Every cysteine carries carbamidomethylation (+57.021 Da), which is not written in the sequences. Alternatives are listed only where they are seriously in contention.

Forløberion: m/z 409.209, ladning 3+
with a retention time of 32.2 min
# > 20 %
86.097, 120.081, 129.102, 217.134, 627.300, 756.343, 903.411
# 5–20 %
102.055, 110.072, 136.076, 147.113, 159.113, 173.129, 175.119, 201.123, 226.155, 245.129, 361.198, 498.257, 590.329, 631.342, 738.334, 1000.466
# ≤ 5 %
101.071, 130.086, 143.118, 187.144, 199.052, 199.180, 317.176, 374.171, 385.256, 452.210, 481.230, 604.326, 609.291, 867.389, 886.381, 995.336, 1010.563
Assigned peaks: 903.411 is y6, 756.343 is y5, 217.134 is internal PF-CO, 627.300 is y4, 120.081 is imm. F, 498.257 is y3, 175.119 is y1, 1000.466 is y7, 110.072 is imm. H, 361.198 is y2, 245.129 is internal PF, 226.155 is b2, 738.334 is y5-H2O, 102.055 is imm. E, 452.210 is y6++, 886.381 is y6-NH3, 481.230 is y3-NH3, 374.171 is internal PFE, 609.291 is y4-H2O
Likeliest peptide: PKPFEEHWR - 0.99
Mods: none
Molecular formula: C58H80N16O14
Matched intensity: 56%
Cleavages seen: 7 of 8
From protein: Succinate dehydrogenase [ubiquinone] flavoprotein subunit, mitochondrial (G4LY63)
Position in protein: 601-609
Species: Schistosoma mansoni

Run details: Sample origin: Schistosoma mansoni. Conditions of this sample: material: esophageal fragment; time: adult, 45 days after mouse infection. Protease used: trypsin.